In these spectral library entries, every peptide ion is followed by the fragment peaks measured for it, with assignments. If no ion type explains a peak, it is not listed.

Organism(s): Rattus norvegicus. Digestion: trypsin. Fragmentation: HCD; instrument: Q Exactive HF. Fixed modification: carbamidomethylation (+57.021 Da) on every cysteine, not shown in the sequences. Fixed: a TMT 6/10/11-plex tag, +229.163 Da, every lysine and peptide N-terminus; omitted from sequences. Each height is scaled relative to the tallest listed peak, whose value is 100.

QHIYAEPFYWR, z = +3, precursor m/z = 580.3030
```text
    101.072 <7> imm Q
    102.056 <7> imm E
    110.072 <44> imm H
    120.081 <14> imm F
    136.076 <51> imm Y
    159.091 <5> imm W
    175.119 <34> y1
    207.113 <5> int. YA-CO
    217.134 <6> int. PF-CO
    230.171 <27> whole tag
    235.108 <6> int. YA
    245.129 <6> int. PF
    248.149 <21> b2^2+
    304.690 <26> b3^2+
    358.230 <21> b1
    361.198 <5> y2
    384.694 <7> y5^2+
    386.221 <15> b4^2+
    408.190 <5> int. PFY
    421.740 <7> b5^2+
    467.293 <12> a2
    495.289 <100> b2
    524.262 <10> y3
    608.374 <20> b3
    671.323 <9> y4
    768.384 <56> y5
    771.437 <7> b4
    897.435 <8> y6
    968.467 <20> y7
    971.506 <5> b6
    1131.534 <15> y8
```
Confidence: very high, 99%